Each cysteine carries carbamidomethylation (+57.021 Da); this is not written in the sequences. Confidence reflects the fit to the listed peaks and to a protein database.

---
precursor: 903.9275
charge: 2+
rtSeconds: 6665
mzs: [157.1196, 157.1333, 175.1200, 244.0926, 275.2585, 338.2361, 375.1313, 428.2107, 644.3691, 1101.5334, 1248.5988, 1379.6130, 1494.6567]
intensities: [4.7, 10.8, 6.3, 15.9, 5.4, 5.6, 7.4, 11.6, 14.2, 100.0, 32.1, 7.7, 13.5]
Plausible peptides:
- AIQDMFPNMDQEVIR | highly likely
PTMs: none | Formula: C77H123N21O25S2 | Calculated monoisotopic mass: 1805.8440 Da | Precursor error: -2.0 ppm | Intensity explained: 90% | Observed mass: 1805.840 Da
Interpreted peaks:
- 157.1333: a2
- 175.1200: y1
- 244.0926: internal QD
- 375.1313: internal QDM
- 428.2107: b4
- 644.3691: y5
- 1101.5334: y9
- 1248.5988: y10
- 1494.6567: y12

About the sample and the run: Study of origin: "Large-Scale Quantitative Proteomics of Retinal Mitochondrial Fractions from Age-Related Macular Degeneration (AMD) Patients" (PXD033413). Organism: Homo sapiens. Experimental condition: material: retinal pigment epithelium, organelle-enriched fraction; clinical group: no AMD (Minnesota Grading System stage 1). The protein sample was treated with trypsin for digestion. Analysis was carried out on Orbitrap Fusion Lumos.